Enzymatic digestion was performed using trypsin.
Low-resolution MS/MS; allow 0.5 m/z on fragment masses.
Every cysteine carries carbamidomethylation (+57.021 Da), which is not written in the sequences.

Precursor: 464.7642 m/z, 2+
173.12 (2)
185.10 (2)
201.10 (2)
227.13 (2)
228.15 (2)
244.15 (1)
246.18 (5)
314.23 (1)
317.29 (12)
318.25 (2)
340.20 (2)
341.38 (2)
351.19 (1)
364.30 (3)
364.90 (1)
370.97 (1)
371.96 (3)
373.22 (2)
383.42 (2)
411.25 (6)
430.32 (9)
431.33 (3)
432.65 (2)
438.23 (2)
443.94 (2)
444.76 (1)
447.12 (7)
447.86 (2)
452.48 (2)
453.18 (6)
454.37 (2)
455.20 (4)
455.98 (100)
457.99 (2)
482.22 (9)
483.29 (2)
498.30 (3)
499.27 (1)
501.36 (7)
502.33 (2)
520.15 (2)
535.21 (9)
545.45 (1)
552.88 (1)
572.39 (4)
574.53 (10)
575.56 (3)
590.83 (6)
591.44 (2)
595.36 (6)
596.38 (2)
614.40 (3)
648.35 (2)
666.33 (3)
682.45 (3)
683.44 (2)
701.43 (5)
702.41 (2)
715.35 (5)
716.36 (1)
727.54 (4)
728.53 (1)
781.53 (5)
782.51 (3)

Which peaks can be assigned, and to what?
455.98,precursor-H2O^2
317.29,y3
430.32,y4
482.22,b5-NH3
501.36,y5
595.36,b6-NH3
411.25,b4-NH3
701.43,y7
246.18,y2
572.39,y6
666.33,b7-NH3
431.33,y4+i
596.38,b6-NH3+i
702.41,y7+i
340.20,b3-NH3
502.33,y5+i

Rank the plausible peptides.
QVEAALAAR
Chance of being right: 99%
Alternative assignments: none

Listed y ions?
y2, y3, y4, y5, y6 and y7.

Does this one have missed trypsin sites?
No.